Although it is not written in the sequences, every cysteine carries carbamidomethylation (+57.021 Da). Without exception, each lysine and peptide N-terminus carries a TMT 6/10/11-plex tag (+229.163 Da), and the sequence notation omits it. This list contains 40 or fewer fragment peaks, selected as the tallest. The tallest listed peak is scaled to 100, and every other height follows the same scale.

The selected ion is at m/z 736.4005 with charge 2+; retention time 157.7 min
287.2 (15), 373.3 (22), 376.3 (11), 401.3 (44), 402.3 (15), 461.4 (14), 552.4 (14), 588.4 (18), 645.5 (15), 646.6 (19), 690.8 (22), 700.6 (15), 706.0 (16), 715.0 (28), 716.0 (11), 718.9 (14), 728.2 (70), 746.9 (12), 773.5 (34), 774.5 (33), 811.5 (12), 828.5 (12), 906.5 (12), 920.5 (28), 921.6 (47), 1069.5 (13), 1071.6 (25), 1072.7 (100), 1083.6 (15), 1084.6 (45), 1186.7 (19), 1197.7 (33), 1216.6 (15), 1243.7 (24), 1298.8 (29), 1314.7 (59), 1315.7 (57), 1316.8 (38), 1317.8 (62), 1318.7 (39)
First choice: GNPFQFYLTR
Confidence: 99%
Alternative assignments: none
PTMs: only the fixed ones
Chemical formula: C67[13C]4H103N16[15N]O17
Calculated mass: 1470.7822 Da
Precursor mass error: +2.9 ppm
From protein: Tyrosyl-DNA phosphodiesterase 1 (TDP1, Q9NUW8)
Residues: 161-170
Organism: Homo sapiens
Observed mass: 1470.786 Da
Order not fixed by the main ion series: P3-F4, L8-R10
Annotation: 287.2 is b1, 373.3 is a2, 401.3 is b2, 402.3 is b2 isotope, 552.4 is y4, 645.5 is b4, 773.5 is b5, 920.5 is b6, 1071.6 is y8, 1083.6 is b7

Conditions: The origin of the sample is Homo sapiens. The peptides come from proteins digested with trypsin. Mass spectrometer Orbitrap Fusion Lumos, fragmentation CID. Fragments were measured at unit resolution, so match them within 0.5 m/z.